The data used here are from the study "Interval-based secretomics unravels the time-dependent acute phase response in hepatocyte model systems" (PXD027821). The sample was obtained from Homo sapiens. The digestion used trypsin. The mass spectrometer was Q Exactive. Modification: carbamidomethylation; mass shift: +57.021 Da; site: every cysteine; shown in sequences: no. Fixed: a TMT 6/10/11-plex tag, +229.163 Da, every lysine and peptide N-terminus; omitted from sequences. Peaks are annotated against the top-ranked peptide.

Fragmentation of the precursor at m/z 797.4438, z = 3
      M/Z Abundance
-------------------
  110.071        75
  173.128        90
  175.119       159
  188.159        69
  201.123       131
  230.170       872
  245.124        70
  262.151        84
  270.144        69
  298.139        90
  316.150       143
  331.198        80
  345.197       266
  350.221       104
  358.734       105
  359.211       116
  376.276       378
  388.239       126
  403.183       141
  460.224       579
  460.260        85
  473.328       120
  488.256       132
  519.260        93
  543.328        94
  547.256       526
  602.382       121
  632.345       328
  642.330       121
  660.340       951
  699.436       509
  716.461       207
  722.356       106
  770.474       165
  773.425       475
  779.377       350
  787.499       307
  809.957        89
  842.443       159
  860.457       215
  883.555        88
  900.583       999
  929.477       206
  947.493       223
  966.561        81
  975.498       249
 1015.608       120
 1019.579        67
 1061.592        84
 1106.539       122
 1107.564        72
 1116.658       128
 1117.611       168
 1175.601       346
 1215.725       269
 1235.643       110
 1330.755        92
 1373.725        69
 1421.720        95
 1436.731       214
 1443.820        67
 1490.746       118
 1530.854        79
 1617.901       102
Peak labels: 376.276 is y1 +K, 716.461 is y4 +PSR, 358.734 is y4(2+), 787.499 is y5 +A, 900.583 is y6 +I, 1015.608 is y7 +D, 1116.658 is y8 +T, 1215.725 is y9 +V, 1330.755 is y10 +D, 1617.901 is y13 +SSL, 345.197 is b1 +D, 460.224 is b2 +D, 547.256 is b3 +S, 660.340 is b4 +I, 773.425 is b5 +I, 860.457 is b6 +S, 947.493 is b7 +S, 1175.601 is b9 +LD, 1490.746 is b12 +VTD, 602.382 is y3-NH3, 699.436 is y4-NH3, 350.221 is y4-NH3(2+), 770.474 is y5-NH3, 883.555 is y6-NH3, 642.330 is b4-H2O, 842.443 is b6-H2O, 929.477 is b7-H2O, 519.260 is a3, 632.345 is a4, 173.128 is internal-SI-CO, 201.123 is internal-SI, 298.139 is internal-DSI-H2O, 316.150 is internal-DSI, 403.183 is internal-SSLD, 230.170 is intact tag
Putative peptide: DDSIISSLDVTDIAPSRK
Confidence in the match: very strong
Runners-up: none
Monoisotopic mass: 2389.3106 Da; Precursor error: -0.4 ppm; Share of listed intensity explained: 75%; Bond coverage: 15 of 17; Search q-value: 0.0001; From protein: DNA repair protein XRCC4 (XRCC4, Q13426); Position in protein: 254-271; Organism: Homo sapiens; Measured neutral mass: 2389.310 Da; Order not shown by the fragments: P15-R17